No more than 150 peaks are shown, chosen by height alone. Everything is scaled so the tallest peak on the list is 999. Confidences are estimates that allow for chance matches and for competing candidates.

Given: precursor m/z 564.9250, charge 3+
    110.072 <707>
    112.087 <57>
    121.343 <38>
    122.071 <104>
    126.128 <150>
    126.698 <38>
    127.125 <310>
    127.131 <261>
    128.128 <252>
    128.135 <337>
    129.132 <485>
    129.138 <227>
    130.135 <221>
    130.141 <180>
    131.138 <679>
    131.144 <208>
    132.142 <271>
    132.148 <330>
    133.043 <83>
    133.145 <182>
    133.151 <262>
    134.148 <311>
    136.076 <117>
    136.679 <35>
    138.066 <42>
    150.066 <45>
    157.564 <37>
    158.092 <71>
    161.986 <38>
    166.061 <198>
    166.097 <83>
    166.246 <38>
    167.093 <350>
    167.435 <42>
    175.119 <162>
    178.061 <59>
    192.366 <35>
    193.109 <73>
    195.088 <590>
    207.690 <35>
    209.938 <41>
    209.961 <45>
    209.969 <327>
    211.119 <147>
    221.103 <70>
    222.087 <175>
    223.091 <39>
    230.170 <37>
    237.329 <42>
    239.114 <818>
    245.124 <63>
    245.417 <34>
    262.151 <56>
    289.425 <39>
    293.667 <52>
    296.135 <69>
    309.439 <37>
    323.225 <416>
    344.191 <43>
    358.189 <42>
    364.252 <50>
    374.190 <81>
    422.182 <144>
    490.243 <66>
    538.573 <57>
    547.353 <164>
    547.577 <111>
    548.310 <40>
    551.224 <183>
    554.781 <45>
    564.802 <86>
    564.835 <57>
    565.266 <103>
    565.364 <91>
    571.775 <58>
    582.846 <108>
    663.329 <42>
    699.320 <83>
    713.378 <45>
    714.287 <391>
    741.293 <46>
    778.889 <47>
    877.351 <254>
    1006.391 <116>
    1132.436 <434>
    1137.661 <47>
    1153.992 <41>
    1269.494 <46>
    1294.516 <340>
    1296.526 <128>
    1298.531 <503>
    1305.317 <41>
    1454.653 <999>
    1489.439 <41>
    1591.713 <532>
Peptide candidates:
1. (+304.21)-THGSEYYEC(+57.02)SR	99%
Molecular formula: C65[13C]7H106N18[15N]2O25S
Theoretical neutral mass: 1691.7534 Da
Share of listed intensity explained: 48%
Protein match: E3 ubiquitin-protein ligase ARIH2 (ARIH2, A0A9F2R7P5)
Measured neutral mass: 1691.753 Da
Residues whose order the peaks leave open: T1-S4
Marked peaks:
110.072 → imm(H)
112.087 → imm(R-NH3)
126.128 → reporter
127.125 → reporter
127.131 → reporter
128.128 → reporter
128.135 → reporter
129.132 → reporter
129.138 → reporter
130.135 → reporter
130.141 → reporter
131.138 → reporter
131.144 → reporter
132.142 → reporter
132.148 → reporter
133.043 → imm(C(cam))
133.145 → reporter
133.151 → reporter
134.148 → reporter
136.076 → imm(Y)
158.092 → y1-NH3
175.119 → y1
245.124 → y2-NH3
262.151 → y2
344.191 → b4 2+
422.182 → y3
490.243 → b6 2+
551.224 → y4
571.775 → b7 2+
714.287 → y5
877.351 → y6
1006.391 → y7
1132.436 → y9-H2O
1269.494 → y10-H2O

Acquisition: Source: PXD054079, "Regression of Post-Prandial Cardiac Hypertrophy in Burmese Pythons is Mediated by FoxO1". The sample comes from Python bivittatus. Sample details: material: heart ventricle tissue; mixed: pooled feeding timepoints (TMT multiplex). The digesting enzyme was trypsin. Analysis was carried out on Q Exactive HF-X. The peak lists were processed by MaxQuant, which moves fragments of known charge to their 1+ m/z.